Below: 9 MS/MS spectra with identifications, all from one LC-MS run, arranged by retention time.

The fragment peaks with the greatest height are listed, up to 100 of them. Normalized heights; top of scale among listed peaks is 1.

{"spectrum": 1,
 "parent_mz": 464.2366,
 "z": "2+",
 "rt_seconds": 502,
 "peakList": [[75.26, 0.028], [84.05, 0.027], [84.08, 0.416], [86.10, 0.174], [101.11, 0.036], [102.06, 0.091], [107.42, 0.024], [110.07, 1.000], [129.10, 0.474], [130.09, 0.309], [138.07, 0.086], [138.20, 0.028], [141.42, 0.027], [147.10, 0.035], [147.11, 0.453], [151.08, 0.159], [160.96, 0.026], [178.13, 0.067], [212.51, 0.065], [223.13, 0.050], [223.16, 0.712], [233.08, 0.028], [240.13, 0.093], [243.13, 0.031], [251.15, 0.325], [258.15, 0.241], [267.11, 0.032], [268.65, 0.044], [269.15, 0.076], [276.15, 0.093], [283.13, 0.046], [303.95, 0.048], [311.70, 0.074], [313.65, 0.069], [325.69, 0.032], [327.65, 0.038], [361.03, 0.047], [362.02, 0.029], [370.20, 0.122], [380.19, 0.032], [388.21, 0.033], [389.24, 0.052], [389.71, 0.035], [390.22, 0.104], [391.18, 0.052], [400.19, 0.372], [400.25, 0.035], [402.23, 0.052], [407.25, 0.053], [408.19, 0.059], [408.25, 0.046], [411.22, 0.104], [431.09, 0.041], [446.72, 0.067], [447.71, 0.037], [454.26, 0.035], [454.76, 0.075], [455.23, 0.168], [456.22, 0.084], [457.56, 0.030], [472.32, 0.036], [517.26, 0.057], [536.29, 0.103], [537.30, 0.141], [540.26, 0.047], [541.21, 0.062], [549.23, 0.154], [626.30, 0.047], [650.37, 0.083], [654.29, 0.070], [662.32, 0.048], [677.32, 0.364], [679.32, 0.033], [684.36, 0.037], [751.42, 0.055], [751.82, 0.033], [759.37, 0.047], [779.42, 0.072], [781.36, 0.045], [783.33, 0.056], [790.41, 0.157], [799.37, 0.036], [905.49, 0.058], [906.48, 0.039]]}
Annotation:
* 84.05 = Imm-E-H2O
* 84.08 = Imm-K-NH3
* 86.10 = Imm-L/I
* 101.11 = Imm-K
* 102.06 = Imm-E
* 110.07 = Imm-H
* 129.10 = y1-H2O
* 130.09 = y1-NH3
* 147.11 = y1
* 223.16 = a2
* 243.13 = int LE
* 251.15 = b2
* 258.15 = y2-H2O
* 276.15 = y2
* 370.20 = b3-H2O
* 388.21 = b3
* 389.24 = y3
* 391.18 = b6(2+)
* 455.23 = p-H2O(2+)
* 540.26 = y4
* 677.32 = y5
* 781.36 = b6
* 790.41 = y6
Candidate: HIHELEK + a sodium ion in place of a proton (+21.982 Da) (site open)
Confidence in the match: 0.90

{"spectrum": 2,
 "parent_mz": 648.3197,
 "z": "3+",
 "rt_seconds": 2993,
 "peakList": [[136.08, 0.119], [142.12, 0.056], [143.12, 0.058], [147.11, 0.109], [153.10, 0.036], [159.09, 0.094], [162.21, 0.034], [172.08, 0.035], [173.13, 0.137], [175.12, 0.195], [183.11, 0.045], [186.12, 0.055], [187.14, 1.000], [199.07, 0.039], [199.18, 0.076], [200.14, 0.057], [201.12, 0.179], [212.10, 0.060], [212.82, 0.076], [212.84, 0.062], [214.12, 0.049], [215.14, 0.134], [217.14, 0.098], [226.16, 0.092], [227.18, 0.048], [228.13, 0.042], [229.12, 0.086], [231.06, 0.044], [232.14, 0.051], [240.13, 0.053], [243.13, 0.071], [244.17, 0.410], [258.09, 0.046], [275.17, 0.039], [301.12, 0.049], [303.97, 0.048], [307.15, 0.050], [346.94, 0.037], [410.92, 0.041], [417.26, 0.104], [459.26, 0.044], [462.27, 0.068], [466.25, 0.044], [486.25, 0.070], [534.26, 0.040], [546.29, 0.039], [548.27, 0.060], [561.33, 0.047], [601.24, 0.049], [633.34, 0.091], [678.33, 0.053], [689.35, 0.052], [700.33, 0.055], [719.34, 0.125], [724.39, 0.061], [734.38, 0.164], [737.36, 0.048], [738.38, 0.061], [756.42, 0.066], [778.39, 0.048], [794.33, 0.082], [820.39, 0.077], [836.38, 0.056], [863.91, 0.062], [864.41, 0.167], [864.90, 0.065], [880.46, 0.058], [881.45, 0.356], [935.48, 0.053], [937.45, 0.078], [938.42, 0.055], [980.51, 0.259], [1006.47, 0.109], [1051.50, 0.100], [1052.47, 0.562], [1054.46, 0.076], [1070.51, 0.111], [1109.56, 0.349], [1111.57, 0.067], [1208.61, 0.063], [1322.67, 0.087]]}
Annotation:
* 175.12 = y1
* 186.12 = int GK
* 187.14 = a2
* 201.12 = int VE-CO
* 214.12 = int NV
* 215.14 = b2
* 229.12 = int VE
* 232.14 = y2
* 244.17 = a3
* 417.26 = y4
* 633.34 = y6
* 734.38 = y7
* 863.91 = y16(2+)
* 864.41 = y16(2+)+i
* 881.45 = y8
* 980.51 = y9
* 1109.56 = y10
* 1322.67 = y12
Candidate: TIGSMENVEVFTSEGKGR picked at isotope +2
Confidence in the match: 0.99

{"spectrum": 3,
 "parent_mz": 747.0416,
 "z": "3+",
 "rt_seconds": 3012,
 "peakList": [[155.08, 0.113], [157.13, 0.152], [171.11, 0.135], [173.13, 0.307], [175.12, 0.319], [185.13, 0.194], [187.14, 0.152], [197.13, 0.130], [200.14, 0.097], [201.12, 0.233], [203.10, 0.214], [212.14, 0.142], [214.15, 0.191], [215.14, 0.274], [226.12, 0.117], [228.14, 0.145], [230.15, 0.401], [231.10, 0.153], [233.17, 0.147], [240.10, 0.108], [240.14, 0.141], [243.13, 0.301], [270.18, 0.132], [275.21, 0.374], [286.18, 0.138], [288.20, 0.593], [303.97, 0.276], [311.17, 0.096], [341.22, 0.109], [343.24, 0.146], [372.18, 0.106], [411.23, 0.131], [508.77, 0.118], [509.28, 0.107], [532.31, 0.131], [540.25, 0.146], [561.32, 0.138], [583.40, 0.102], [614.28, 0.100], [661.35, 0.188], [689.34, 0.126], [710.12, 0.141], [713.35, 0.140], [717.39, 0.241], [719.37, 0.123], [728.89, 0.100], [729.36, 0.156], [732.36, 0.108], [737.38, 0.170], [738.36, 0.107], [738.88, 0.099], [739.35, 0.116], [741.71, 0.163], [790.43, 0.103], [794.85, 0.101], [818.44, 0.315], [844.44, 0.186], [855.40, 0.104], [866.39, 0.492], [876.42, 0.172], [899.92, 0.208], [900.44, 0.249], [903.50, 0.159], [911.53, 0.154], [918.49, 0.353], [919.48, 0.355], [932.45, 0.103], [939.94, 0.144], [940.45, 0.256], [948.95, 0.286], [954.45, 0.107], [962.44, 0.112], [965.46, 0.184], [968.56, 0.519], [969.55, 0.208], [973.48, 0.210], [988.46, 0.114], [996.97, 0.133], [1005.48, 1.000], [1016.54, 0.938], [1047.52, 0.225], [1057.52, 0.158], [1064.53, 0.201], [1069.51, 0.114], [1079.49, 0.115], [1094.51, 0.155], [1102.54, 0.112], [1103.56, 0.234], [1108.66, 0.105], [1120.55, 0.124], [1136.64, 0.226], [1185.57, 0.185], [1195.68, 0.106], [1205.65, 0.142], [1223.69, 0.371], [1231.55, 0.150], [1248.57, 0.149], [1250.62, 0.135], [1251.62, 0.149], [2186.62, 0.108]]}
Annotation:
* 212.14 = b2-H2O
* 230.15 = b2
* 275.21 = y2
* 343.24 = b3
* 532.31 = y4
* 540.25 = b9(2+)
* 661.35 = y5
* 713.35 = y18(3+)
* 732.36 = b6-H2O
* 844.44 = y7-NH3
* 918.49 = y8
* 939.94 = y16-H2O(2+)
* 940.45 = y16-H2O(2+)+i
* 948.95 = y16(2+)
* 996.97 = y17-NH3(2+)
* 1005.48 = y17(2+)
* 1047.52 = y9
* 1069.51 = y18(2+)
* 1079.49 = b9
Candidate: TKLEQQVDDLEGSLEQEKK + a sodium ion in place of a proton (+21.982 Da) (site open)
Confidence in the match: 0.90

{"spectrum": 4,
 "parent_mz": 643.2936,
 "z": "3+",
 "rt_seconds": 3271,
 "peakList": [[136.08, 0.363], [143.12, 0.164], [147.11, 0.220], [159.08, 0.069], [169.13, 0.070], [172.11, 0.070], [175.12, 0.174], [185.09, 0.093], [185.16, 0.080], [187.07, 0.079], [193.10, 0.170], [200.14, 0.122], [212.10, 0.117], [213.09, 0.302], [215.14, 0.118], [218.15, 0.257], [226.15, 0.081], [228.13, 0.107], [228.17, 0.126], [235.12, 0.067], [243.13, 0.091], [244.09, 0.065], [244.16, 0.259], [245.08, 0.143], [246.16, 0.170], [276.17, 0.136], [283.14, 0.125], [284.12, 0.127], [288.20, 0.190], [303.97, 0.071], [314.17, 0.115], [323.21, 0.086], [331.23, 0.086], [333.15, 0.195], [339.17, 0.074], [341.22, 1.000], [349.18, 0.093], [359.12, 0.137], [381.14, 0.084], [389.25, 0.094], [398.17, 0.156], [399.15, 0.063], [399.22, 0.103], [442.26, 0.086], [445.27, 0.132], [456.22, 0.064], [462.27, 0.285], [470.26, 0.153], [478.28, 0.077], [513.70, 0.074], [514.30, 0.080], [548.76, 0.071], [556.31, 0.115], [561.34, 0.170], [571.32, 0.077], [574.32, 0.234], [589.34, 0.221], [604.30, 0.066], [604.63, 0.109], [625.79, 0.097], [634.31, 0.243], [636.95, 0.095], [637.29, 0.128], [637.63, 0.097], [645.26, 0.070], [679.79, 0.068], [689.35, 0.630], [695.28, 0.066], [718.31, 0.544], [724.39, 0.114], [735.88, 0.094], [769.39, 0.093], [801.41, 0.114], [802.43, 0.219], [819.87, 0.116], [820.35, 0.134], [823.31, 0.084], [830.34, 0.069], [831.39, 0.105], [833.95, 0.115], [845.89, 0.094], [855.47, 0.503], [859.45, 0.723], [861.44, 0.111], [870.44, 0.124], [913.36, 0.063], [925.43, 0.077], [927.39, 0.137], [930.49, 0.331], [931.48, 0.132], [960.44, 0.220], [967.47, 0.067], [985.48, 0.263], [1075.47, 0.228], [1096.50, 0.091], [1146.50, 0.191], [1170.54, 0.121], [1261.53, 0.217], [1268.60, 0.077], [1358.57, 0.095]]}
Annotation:
* 147.11 = y1
* 200.14 = y2-H2O
* 218.15 = y2
* 228.17 = b2
* 331.23 = y3
* 359.12 = int DEN
* 445.27 = y4
* 556.31 = y5-H2O
* 574.32 = y5
* 637.29 = p-H2O(3+)
* 689.35 = y6
* 802.43 = y7
* 859.45 = y8
* 930.49 = y9
Candidate: VKNLTEEMAGLDENIAK + an iron(III) ion in place of three protons (+52.911 Da) (site open)
Confidence in the match: 0.90

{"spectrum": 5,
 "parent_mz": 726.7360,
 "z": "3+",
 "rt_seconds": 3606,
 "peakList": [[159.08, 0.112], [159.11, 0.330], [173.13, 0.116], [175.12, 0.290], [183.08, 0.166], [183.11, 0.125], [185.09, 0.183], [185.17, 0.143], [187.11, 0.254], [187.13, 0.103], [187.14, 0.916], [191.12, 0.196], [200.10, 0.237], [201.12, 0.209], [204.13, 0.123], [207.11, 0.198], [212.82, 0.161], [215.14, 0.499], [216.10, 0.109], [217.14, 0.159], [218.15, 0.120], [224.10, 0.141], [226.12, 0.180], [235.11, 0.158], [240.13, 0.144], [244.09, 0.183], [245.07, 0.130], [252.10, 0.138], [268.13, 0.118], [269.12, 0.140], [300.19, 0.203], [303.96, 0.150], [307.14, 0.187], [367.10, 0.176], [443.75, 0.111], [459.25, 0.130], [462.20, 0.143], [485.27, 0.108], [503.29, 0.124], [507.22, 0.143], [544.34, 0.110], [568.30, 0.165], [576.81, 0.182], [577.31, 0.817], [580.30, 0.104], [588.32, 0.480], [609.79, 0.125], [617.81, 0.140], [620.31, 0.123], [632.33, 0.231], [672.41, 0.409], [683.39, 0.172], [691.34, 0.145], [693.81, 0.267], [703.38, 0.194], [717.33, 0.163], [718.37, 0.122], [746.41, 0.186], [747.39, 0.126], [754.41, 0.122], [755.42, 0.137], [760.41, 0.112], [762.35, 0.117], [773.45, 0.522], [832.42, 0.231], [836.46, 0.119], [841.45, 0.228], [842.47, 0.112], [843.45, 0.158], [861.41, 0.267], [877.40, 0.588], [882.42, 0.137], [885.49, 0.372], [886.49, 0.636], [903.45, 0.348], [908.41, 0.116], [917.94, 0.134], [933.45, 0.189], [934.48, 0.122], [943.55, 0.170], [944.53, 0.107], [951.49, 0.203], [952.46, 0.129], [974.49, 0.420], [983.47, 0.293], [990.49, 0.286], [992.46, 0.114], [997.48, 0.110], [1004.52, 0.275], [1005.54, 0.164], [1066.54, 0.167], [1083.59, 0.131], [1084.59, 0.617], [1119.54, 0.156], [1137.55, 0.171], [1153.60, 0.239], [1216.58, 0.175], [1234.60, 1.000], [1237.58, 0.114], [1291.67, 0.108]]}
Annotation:
* 159.11 = y3(2+)
* 187.11 = b2
* 201.12 = y2-NH3
* 218.15 = y2
* 300.19 = b3
* 544.34 = y5
* 672.41 = y7
* 773.45 = y8
* 832.42 = b8
* 836.46 = y17-H2O(2+)
* 933.45 = b9
* 943.55 = y10
* 1291.67 = b13
Candidate: SVLMGTKDTVTTGLTGAINVAK picked at isotope +1
Confidence in the match: 0.85

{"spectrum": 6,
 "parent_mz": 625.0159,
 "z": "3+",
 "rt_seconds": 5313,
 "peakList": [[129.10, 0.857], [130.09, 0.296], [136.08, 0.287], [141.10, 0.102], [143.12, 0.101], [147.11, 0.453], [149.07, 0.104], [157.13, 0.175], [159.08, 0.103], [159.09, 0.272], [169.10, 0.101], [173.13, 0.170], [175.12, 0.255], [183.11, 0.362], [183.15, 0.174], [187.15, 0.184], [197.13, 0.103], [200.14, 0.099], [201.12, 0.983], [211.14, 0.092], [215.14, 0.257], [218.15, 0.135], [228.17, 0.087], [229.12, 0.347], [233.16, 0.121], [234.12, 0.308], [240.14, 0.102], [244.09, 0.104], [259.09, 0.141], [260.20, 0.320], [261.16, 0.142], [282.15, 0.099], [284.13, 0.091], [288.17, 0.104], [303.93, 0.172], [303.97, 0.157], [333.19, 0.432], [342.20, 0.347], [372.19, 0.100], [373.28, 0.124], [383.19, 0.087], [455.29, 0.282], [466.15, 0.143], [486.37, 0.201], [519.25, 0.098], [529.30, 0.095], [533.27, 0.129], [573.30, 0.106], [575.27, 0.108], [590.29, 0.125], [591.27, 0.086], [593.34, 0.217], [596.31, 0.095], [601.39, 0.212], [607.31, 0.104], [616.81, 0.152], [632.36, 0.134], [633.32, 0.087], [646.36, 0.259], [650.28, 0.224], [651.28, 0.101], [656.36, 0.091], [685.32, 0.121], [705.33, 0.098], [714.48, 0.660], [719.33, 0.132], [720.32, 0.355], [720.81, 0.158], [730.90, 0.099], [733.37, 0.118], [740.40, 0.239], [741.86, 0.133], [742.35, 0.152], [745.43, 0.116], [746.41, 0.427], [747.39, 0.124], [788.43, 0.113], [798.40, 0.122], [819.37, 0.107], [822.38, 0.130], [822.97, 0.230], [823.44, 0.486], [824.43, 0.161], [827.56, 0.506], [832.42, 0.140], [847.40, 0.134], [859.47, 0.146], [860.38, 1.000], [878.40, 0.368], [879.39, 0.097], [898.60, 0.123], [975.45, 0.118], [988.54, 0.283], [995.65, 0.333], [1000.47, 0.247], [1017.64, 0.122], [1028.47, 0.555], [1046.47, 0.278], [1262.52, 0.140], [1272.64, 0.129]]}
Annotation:
* 129.10 = y1-H2O
* 130.09 = y1-NH3
* 147.11 = y1
* 187.15 = y3(2+)
* 201.12 = a2
* 229.12 = b2
* 260.20 = y2
* 282.15 = b3-H2O
* 342.20 = int ILD
* 373.28 = y3
* 383.19 = int VDPA
* 455.29 = int ILDL
* 466.15 = int D(+21.98)NVD
* 486.37 = y4
* 601.39 = y5
* 714.48 = y6
* 730.90 = y13(2+)
* 822.97 = y15(2+)
* 827.56 = y7
* 860.38 = b8-H2O
* 878.40 = b8
* 898.60 = y8
* 975.45 = b9
* 995.65 = y9
* 1028.47 = b10-H2O
* 1046.47 = b10
* 1272.64 = b12
Candidate: EVALDNVDPAILDLIIK + a sodium ion in place of a proton (+21.982 Da) (site open)
Confidence in the match: 0.90

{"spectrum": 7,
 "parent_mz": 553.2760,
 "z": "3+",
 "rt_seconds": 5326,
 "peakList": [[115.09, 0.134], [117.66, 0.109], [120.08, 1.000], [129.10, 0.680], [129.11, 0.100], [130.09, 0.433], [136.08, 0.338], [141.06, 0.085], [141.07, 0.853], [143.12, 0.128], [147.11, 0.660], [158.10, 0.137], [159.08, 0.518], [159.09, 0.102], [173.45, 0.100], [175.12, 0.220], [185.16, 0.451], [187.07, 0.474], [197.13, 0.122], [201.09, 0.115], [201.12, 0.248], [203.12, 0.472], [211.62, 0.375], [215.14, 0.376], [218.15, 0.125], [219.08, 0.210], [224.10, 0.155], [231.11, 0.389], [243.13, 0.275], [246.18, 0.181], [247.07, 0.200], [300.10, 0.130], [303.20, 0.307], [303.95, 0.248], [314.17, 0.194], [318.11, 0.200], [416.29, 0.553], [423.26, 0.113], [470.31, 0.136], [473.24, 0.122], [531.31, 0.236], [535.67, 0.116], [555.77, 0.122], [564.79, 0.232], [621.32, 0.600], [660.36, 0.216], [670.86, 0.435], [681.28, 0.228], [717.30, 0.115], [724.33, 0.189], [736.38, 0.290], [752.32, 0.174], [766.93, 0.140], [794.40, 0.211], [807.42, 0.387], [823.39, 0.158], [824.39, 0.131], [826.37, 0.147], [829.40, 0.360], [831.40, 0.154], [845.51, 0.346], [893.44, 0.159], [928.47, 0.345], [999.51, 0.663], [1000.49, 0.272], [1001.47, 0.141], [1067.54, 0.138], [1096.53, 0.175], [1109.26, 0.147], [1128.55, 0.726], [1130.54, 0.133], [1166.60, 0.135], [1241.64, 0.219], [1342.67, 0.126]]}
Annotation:
* 120.08 = Imm-F
* 129.10 = y1-H2O
* 130.09 = y1-NH3
* 147.11 = y1
* 159.08 = a2
* 187.07 = b2
* 201.09 = int EA
* 203.12 = int MV-CO
* 215.14 = int IE-CO
* 219.08 = int DM-CO
* 231.11 = int MV
* 243.13 = int IE
* 246.18 = y2
* 247.07 = int DM
* 300.10 = b3-H2O
* 303.20 = y3
* 314.17 = int IEA
* 318.11 = b3
* 416.29 = y4
* 473.24 = int MVIE
* 531.31 = y5
* 555.77 = y10-H2O(2+)
* 564.79 = y10(2+)
* 621.32 = y11(2+)
* 670.86 = y12(2+)
* 736.38 = y13(2+)
* 829.40 = b8
* 928.47 = y8
* 999.51 = y9
* 1128.55 = y10
* 1241.64 = y11
Candidate: ADMVIEAVFEDLGVK, carrying a sodium ion in place of a proton (+21.982 Da) at an undetermined site
Confidence in the match: 0.90

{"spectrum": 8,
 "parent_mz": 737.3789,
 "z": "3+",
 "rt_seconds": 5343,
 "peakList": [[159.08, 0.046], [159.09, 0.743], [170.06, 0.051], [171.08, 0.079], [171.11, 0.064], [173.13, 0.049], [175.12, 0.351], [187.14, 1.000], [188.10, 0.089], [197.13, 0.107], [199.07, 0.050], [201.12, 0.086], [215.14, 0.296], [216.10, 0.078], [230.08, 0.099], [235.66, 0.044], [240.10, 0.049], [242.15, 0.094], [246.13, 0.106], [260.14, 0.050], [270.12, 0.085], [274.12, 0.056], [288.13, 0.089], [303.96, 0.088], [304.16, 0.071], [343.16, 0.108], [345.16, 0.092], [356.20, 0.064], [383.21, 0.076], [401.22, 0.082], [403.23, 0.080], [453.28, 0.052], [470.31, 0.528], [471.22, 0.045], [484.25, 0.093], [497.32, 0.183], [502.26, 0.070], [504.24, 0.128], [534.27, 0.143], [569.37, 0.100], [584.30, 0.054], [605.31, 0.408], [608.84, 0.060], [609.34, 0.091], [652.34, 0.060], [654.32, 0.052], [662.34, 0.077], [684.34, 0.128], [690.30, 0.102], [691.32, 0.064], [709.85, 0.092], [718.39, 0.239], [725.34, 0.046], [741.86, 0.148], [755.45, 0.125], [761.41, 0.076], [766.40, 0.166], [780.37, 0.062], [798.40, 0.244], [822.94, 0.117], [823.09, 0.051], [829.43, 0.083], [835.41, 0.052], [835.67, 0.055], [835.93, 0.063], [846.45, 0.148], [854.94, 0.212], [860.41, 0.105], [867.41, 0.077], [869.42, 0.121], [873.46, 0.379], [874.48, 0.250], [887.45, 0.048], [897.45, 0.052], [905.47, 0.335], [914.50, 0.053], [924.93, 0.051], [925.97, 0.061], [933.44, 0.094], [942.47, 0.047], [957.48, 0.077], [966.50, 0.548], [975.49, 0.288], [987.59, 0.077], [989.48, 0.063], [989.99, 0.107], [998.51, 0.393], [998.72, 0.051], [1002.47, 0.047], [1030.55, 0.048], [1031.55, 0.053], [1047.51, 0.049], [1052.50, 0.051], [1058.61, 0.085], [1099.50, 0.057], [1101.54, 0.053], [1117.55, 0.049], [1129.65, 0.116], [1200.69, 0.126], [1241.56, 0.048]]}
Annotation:
* 159.09 = Imm-W
* 173.13 = int VT-CO
* 175.12 = y1
* 187.14 = a2
* 197.13 = b2-H2O
* 201.12 = int VT
* 215.14 = b2
* 235.66 = y4(2+)
* 260.14 = int WT-CO
* 270.12 = int WT-H2O
* 288.13 = int WT
* 383.21 = b3-H2O
* 401.22 = b3
* 453.28 = y4-NH3
* 470.31 = y4
* 484.25 = b4-H2O
* 502.26 = b4
* 569.37 = y5
* 652.34 = y11-CH4SO(2+)
* 684.34 = y11(2+)
* 741.86 = y12(2+)
* 755.45 = y6
* 766.40 = y13-CH4SO(2+)
* 798.40 = y13(2+)
* 822.94 = y14-CH4SO(2+)
* 854.94 = y14(2+)
* 873.46 = y15-CH4SO(2+)
* 905.47 = y15(2+)
* 966.50 = y16-CH4SO(2+)
* 989.48 = y16-H2O(2+)
* 989.99 = y16-NH3(2+)
* 998.51 = y16(2+)
* 1030.55 = y8
Candidate: TLWTILDVTDQM(+15.99)WVPVVR plus a sodium ion in place of a proton (+21.982 Da), site not determined
Confidence in the match: 0.90

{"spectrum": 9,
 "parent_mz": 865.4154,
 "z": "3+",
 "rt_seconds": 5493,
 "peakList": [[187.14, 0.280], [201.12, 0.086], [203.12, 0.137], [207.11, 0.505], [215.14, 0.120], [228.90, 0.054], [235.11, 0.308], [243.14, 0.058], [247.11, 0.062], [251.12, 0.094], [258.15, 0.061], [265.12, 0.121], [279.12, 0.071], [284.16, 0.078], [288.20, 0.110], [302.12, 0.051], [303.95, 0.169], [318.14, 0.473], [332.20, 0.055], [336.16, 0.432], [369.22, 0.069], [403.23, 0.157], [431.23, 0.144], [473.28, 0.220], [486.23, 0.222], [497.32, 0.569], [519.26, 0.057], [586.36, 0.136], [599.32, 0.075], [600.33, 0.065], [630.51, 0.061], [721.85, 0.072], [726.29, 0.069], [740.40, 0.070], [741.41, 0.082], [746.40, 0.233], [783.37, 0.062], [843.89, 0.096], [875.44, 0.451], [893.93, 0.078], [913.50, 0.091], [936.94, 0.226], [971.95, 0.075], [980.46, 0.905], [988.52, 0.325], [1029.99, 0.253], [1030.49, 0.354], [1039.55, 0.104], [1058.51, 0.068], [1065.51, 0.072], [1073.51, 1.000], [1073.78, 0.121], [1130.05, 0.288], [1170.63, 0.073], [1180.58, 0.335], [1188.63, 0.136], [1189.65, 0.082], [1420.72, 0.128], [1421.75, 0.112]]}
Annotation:
* 187.14 = int TI-CO
* 201.12 = int IS
* 207.11 = a2
* 215.14 = int TI
* 235.11 = b2
* 243.14 = int LE
* 247.11 = int YT-H2O
* 265.12 = int YT
* 288.20 = y2
* 318.14 = b3-H2O
* 336.16 = b3
* 431.23 = b4-H2O
* 473.28 = y4
* 586.36 = y5
* 746.40 = y6
* 843.89 = y14(2+)
* 875.44 = y7
* 936.94 = y16(2+)
* 971.95 = y17-NH3(2+)
* 980.46 = y17(2+)
* 988.52 = y8
* 1029.99 = y18(2+)
* 1030.49 = y18(2+)+i
* 1073.51 = y19(2+)
* 1130.05 = y20(2+)
* 1170.63 = y10-H2O
* 1180.58 = y21(2+)
* 1188.63 = y10
* 1420.72 = y12
Candidate: AYTISVSSVEDTMSLLEC(+57.02)LGQIR with a sodium ion in place of a proton (+21.982 Da); the site is not settled
Confidence in the match: 0.90

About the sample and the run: Organism: Mus musculus. Proteolytic enzyme: trypsin. Instrument used: Q Exactive HF. Fragmentation used: HCD.